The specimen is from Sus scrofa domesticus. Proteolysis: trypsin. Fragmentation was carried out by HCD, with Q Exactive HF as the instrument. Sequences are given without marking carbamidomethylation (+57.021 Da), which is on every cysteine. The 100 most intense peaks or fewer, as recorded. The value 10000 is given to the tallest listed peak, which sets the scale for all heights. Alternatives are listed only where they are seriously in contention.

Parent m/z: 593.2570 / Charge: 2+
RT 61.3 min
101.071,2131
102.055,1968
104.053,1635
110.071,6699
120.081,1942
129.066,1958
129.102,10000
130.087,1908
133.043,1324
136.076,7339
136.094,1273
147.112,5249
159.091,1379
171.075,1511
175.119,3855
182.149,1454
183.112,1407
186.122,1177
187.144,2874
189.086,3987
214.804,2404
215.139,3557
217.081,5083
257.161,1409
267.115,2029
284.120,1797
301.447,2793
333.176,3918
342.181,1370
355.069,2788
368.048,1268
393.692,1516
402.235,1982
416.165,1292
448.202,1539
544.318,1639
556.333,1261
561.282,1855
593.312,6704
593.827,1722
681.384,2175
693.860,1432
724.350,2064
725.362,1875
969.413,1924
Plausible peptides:
1. SEMNYIDGEK: confident
Modified residues: none
Theoretical neutral mass: 1184.5020 Da
Mass error: -2.1 ppm
Matched intensity: 39%
Bonds covered: 6 of 9
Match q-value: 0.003
Precursor neutral mass: 1184.499 Da
Order not shown by the fragments: S1-E2, M3-N4, G8-E9
Labelled peaks: 129.10: y_1-H2O; 136.08: imm Y; 147.11: y_1; 217.08: b_2; 189.09: a_2; 333.18: y_3; 724.35: y_6; 102.06: imm E; 130.09: y_1-NH3; 561.28: y_5; 104.05: imm M; 448.20: y_4